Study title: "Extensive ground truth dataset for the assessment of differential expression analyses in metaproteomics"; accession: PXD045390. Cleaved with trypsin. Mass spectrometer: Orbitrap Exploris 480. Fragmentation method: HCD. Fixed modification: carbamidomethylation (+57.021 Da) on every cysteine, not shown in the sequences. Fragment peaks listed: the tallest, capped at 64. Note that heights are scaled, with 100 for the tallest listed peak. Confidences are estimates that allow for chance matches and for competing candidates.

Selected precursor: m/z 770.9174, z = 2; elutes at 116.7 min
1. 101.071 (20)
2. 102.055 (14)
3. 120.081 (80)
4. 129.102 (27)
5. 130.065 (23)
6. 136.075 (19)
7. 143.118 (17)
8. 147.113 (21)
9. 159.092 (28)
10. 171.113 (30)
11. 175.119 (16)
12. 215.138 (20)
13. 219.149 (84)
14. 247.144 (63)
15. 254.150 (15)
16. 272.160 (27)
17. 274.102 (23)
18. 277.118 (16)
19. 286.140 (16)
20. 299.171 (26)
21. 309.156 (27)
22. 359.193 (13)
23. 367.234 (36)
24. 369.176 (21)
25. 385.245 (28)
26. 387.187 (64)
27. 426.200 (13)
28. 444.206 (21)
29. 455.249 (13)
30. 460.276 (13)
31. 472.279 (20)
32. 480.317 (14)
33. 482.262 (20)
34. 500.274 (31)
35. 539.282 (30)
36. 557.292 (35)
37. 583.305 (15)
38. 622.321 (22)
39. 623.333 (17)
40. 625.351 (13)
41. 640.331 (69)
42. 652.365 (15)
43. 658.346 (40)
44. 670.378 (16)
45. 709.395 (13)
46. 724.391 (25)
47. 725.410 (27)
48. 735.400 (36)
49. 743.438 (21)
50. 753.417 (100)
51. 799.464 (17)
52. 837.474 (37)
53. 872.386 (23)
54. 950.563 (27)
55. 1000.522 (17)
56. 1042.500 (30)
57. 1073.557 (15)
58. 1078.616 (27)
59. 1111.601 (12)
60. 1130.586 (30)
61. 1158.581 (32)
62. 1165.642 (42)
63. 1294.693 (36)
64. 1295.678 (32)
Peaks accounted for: 102.055: immonium E, 120.081: immonium F, 129.102: y1-18, 136.075: immonium Y, 147.113: y1, 219.149: a2, 247.144: b2, 274.102: int ESG, 460.276: y4, 623.333: y5, 724.391: y6, 837.474: y7, 950.563: y8, 1078.616: y10, 1165.642: y11, 1294.693: y12
Peptide call: VFESGAILTYLAEK
Confidence: confident, 99%
Formula: C72H113N15O22 | Monoisotopic mass: 1539.8185 Da | Precursor mass error: +1.2 ppm | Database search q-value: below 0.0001 | Neutral mass: 1539.820 Da | Residues whose order the peaks leave open: V1-F2, G5-A6, L11-E13